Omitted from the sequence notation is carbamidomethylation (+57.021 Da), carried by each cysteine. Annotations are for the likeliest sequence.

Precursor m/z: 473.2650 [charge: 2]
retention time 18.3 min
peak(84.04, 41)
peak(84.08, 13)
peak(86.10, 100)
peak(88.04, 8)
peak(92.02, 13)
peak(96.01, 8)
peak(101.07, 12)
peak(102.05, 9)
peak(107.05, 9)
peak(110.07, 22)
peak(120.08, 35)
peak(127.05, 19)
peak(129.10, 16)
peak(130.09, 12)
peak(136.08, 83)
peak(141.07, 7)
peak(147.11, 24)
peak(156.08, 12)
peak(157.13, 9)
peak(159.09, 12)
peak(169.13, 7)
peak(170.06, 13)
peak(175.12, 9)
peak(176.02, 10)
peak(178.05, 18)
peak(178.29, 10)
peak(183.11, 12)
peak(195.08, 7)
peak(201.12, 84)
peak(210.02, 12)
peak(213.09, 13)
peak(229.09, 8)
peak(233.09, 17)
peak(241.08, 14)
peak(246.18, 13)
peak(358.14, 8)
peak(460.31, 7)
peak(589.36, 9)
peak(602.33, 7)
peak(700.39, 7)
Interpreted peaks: 86.10 = imm. L/I; 201.12 = a2; 84.04 = imm. E-18; 147.11 = y1; 129.10 = y1-18; 246.18 = y2; 84.08 = imm. K-17; 130.09 = y1-17; 101.07 = imm. Q; 102.05 = imm. E; 589.36 = y5; 88.04 = a1; 700.39 = y6-17; 460.31 = y4
Candidate peptides: {"DLQETLVK": "moderate"}
Measured neutral mass: 944.515 Da

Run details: The sample is from Homo sapiens. Sample details: material: conditioned medium; strain: follower subpopulation. Digestion: trypsin. MS instrument: Thermo Orbitrap Fusion Lumos Tribrid | fragmentation: HCD.